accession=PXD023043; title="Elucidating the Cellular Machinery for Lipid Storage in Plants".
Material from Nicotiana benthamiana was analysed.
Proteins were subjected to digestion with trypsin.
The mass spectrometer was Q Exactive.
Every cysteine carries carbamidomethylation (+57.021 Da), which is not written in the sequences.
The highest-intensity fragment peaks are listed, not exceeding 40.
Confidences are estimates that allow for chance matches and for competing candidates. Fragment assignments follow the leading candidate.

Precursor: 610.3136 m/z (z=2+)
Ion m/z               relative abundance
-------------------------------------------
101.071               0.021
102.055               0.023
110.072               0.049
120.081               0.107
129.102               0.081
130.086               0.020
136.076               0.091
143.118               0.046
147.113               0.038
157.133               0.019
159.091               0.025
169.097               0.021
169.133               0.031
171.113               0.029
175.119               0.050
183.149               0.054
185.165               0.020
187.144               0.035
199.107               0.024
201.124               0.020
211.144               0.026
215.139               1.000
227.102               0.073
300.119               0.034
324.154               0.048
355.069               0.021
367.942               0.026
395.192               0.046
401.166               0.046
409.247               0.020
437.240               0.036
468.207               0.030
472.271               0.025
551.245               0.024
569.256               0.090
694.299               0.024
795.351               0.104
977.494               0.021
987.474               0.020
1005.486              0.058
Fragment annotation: 215.14 -> y2, 795.35 -> b8, 569.26 -> b6, 227.10 -> internal-PE, 1005.49 -> b10, 183.15 -> internal-PI-CO, 324.15 -> internal-PEP, 401.17 -> b4, 395.19 -> internal-PAPE, 437.24 -> internal-PEPI, 300.12 -> internal-PSD, 468.21 -> internal-PSDPA, 171.11 -> a2, 211.14 -> internal-PI, 551.25 -> b6-H2O, 199.11 -> b2, 102.06 -> imm(E), 169.10 -> internal-PA, 977.49 -> a10, 987.47 -> b10-H2O
Call: TPSDPAPEPIPV (fairly confident, 85%)
Elemental formula: C55H86N12O19 | Matched intensity: 70% | Measured neutral mass: 1218.613 Da